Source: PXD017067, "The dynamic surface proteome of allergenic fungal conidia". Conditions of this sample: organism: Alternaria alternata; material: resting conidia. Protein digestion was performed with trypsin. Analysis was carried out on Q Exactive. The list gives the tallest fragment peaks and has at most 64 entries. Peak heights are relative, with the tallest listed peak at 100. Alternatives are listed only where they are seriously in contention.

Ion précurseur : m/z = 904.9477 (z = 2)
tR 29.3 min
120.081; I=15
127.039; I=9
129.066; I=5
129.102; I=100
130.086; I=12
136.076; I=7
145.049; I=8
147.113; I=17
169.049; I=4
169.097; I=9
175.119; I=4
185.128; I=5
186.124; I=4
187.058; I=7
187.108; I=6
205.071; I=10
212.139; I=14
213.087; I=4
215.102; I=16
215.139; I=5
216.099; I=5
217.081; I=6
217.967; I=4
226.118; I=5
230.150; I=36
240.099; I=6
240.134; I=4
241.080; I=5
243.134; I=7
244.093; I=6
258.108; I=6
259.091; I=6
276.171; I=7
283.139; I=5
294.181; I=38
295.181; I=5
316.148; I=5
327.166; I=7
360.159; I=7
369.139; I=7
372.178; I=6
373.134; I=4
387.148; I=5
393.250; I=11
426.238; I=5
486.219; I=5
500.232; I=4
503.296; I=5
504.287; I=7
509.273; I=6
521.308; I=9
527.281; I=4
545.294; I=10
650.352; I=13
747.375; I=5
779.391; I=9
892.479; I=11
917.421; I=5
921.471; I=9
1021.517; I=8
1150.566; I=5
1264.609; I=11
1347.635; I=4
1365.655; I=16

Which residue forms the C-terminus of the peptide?
Lysine (K)

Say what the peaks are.
147.113 [y1], 294.181 [y2], 393.250 [y3], 521.308 [y4], 650.352 [y5], 779.391 [y6], 892.479 [y7], 1021.517 [y8], 1150.566 [y9], 1264.609 [y10], 1365.655 [y11], 747.375 [y12++], 215.102 [b2], 316.148 [b3], 545.294 [b5], 917.421 [b8], 129.102 [y1-H2O], 130.086 [y1-NH3], 276.171 [y2-H2O], 503.296 [y4-H2O], 504.287 [y4-NH3], 1347.635 [y11-H2O], 426.238 [b4-H2O], 527.281 [b5-H2O], 187.108 [a2], 369.139 [internal EEQ-H2O], 372.178 [internal EEL], 373.134 [internal NEE], 387.148 [internal EEQ], 486.219 [internal NEEL], 500.232 [internal LEEQ], 120.081 [F immonium]

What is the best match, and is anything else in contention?
VDTKTNEELEEQVFK
Confidence in the match: 0.99

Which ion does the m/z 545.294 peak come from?
At m/z 545.294: b5, corresponding to the first 5 residues (VDTKT), charge 1+.

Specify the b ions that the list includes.
b2, b3, b5 and b8.

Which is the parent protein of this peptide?
RanBD1 domain-containing protein (CC77DRAFT_1011550, A0A177DCP2, Alternaria alternata), residues 889 to 903 (not unique: other genes encoding it, 1).

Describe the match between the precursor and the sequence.
The calculated value is m/z 904.9493, and the resulting error is -1.7 ppm.